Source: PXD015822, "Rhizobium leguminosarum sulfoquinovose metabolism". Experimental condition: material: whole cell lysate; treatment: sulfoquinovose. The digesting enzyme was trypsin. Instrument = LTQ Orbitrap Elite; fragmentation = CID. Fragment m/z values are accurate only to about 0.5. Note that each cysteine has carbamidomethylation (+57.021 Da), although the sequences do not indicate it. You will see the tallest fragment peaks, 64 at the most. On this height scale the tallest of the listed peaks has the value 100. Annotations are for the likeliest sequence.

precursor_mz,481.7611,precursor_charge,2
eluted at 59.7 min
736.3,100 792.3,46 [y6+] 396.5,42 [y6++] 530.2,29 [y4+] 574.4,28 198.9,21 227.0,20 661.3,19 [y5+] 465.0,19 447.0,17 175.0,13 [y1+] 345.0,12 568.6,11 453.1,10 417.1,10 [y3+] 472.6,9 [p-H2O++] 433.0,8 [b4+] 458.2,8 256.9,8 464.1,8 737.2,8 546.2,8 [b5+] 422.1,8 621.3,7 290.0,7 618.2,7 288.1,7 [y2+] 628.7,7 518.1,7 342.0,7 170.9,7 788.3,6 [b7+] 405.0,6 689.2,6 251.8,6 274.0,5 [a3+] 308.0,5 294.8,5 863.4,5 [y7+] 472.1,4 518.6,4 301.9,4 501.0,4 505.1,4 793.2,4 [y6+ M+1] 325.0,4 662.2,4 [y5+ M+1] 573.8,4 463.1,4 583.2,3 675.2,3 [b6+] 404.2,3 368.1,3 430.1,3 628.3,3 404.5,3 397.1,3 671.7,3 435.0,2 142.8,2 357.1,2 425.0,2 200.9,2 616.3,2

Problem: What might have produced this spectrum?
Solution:
1. VAMMLEIR (99%)

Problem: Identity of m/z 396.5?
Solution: m/z 396.5 is y6++: the last 6 residues (MMLEIR), charge 2+.